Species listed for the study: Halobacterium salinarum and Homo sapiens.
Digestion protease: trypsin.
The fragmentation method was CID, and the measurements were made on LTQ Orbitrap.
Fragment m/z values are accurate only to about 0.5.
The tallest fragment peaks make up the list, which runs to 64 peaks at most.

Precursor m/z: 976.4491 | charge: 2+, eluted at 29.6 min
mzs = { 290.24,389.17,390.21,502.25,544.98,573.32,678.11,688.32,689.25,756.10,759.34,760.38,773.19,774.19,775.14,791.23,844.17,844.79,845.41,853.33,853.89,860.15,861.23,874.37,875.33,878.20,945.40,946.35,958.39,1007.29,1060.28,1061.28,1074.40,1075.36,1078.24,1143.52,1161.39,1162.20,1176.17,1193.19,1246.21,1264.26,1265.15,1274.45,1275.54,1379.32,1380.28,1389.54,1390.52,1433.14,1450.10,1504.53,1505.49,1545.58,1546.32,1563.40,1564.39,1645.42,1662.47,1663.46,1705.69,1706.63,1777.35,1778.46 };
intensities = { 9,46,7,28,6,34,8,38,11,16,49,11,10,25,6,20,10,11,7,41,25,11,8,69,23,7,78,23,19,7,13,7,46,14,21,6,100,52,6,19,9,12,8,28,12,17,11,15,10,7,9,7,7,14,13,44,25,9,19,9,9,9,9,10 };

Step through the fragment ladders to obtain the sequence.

The neutral mass of the precursor (m/z 976.4491, 2+) is 1950.884 Da.

Reading from the C-terminal end, the y series starts at water plus a proton (19.018):
y2 290.24: +271.22 = a gap (could be D + R, in either order)
y3 389.17: +98.93 = V
y4 502.25: +113.08 = L/I
y5 573.32: +71.07 = A
y6 688.32: +115.00 = D
y7 759.34: +71.02 = A
y8 874.37: +115.03 = D
y9 945.40: +71.03 = A
y10 1074.40: +129.00 = E
y11 1161.39: +86.99 = S
y12 1274.45: +113.06 = L/I
y13 1389.54: +115.09 = D
y14 1504.53: +114.99 = D
y16 1705.69: +201.16 = a gap (could be N + S, in either order)
From the final y ion to the whole peptide (MH+): 246.20 = a gap (could be D + M, or F + V, or M(+15.99) + V, in either order)

From the N-terminus, the b series, with one proton (1.007) as its origin:
b(n) 678.11: +677.10 = an unread stretch
b(n) 791.23: +113.12 = L/I
b(n) 878.20: +86.97 = S
b(n) 1007.29: +129.09 = E
b(n) 1078.24: +70.95 = A
b(n) 1193.19: +114.95 = D
b(n) 1264.26: +71.07 = A
b(n) 1379.32: +115.06 = D
b(n) 1563.40: +184.08 = a gap (could be A + L/I, or P + S, in either order)
b(n) 1662.47: +99.07 = V
The whole peptide (MH+ - H2O) lies 271.41 above the last b ion, matching a gap (could be D + R, in either order)

Result: [246.20 Da][201.16 Da]DDLSEADADALV[271.22 Da], incomplete where a mass is shown. Leu and Ile weigh the same, so both are written L.

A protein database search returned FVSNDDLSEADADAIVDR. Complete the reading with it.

246.20 = FV (calculated 246.137)
201.16 = SN (calculated 201.075)
271.22 = DR (calculated 271.128)
Total: 1950.881 Da calculated, 1950.884 Da from the precursor.

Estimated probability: 0.99
Fragment ions:
290.24,y2
389.17,y3
390.21,y3 13C
502.25,y4
544.98,b5-H2O
573.32,y5
678.11,b6
688.32,y6
689.25,y6 13C
759.34,y7
760.38,y7 13C
773.19,b7-H2O
774.19,b7-NH3
775.14,b7-NH3 13C
791.23,b7
853.33,y16++
860.15,b8-H2O
874.37,y8
875.33,y8 13C
878.20,b8
945.40,y9
946.35,y9 13C
1007.29,b9
1060.28,b10-H2O
1074.40,y10
1075.36,y10 13C
1078.24,b10
1143.52,y11-H2O
1161.39,y11
1162.20,y11 13C
1176.17,b11-NH3
1193.19,b11
1264.26,b12
1265.15,b12 13C
1274.45,y12
1275.54,y12 13C
1379.32,b13
1380.28,b13 13C
1389.54,y13
1390.52,y13 13C
1504.53,y14
1505.49,y14 13C
1545.58,b15-H2O
1563.40,b15
1564.39,b15 13C
1662.47,b16
1663.46,b16 13C
1705.69,y16
1706.63,y16 13C